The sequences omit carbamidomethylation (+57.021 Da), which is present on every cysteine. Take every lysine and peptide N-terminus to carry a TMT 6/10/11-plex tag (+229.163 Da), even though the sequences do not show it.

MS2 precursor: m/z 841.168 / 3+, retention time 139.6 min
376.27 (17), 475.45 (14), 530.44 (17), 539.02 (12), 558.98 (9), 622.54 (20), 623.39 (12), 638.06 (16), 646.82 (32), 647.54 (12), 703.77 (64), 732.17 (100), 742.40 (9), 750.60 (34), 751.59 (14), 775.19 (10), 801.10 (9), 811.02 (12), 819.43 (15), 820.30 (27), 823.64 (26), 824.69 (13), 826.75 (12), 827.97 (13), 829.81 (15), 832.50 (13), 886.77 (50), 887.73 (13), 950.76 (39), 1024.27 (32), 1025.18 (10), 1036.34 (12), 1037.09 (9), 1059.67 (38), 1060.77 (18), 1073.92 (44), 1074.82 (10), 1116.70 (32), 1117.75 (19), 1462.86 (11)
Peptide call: IHVGNQVVSELGPIVQFVK (0.99)
Molecular formula: C111[13C]8H195N27[15N]2O30
Theoretical neutral mass: 2520.4834 Da
Matched intensity: 71%
Observed mass: 2520.482 Da
Termini: one end was not made by the enzyme
Ion assignments: {"376.27": "y1", "475.45": "y2", "622.54": "y3", "750.60": "y4", "1059.67": "y7", "1116.70": "y8", "558.98": "y8²⁺", "539.02": "b8²⁺", "646.82": "b10²⁺", "703.77": "b11²⁺", "1462.86": "b12", "732.17": "b12²⁺", "950.76": "b16²⁺", "1024.27": "b17²⁺", "1073.92": "b18²⁺", "638.06": "b10-H2O²⁺", "827.97": "b14-H2O²⁺", "886.77": "y14²⁺ or b15²⁺", "751.59": "y4+i", "1060.77": "y7+i", "1117.75": "y8+i"}

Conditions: Sample from Homo sapiens. Cleavage enzyme: trypsin. The fragmentation method was CID, and the measurements were made on Orbitrap Fusion Lumos. The fragment scans are low resolution (about ±0.5 m/z).